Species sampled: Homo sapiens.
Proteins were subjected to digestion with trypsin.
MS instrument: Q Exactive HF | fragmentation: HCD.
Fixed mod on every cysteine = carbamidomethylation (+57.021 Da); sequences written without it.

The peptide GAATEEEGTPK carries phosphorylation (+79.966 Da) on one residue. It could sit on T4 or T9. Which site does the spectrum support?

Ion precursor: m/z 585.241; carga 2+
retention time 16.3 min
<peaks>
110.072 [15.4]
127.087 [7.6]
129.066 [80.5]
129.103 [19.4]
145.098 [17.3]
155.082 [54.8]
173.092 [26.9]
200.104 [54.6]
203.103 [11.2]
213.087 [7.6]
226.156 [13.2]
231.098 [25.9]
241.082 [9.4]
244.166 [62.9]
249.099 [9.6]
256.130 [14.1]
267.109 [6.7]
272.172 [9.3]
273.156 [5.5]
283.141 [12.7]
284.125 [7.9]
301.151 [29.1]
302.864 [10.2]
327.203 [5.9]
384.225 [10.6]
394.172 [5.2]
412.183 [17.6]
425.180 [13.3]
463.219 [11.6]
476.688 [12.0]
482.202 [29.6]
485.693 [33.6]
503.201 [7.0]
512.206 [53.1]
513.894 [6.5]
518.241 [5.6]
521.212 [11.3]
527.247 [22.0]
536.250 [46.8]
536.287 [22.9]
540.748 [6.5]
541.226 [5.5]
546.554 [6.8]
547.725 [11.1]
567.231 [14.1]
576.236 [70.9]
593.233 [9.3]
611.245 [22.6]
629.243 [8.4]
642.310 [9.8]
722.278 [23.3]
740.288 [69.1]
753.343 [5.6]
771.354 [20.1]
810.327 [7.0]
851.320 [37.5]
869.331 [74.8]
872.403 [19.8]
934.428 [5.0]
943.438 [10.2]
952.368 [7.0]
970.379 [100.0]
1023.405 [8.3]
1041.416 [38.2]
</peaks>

T9 is the site: GAATEEEGT[+79.9663]PK. When tested against y4 at 482.202, y6 at 740.288 and y7 at 869.331, the placement at T9 holds and the placement at T4 does not.

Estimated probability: 99%
Ion assignments: {"970.379": "y8", "129.066": "b2", "869.331": "y7", "576.236": "precursor-18^2+", "740.288": "y6", "244.166": "y2", "155.082": "int(AT-18)", "200.104": "b3", "512.206": "y9-18^2+", "536.250": "precursor-98^2+", "1041.416": "y9", "851.320": "y7-18", "485.693": "y8^2+", "482.202": "y4", "301.151": "b4", "173.092": "int(AT)", "231.098": "int(TE)", "722.278": "y6-18", "611.245": "y5", "771.354": "y7-98", "872.403": "y8-98", "129.103": "y1-18", "412.183": "b5-18", "145.098": "int(AT-28)", "425.180": "y3", "226.156": "y2-18", "283.141": "b4-18", "476.688": "y8-18^2+", "521.212": "y9^2+", "203.103": "int(TE-28)", "547.725": "y10-18^2+", "384.225": "y4-98", "943.438": "y9-98", "642.310": "y6-98", "593.233": "y5-18", "1023.405": "y9-18", "213.087": "int(TE-18)", "952.368": "y8-18", "327.203": "y3-98", "541.226": "b6-18", "273.156": "a4"}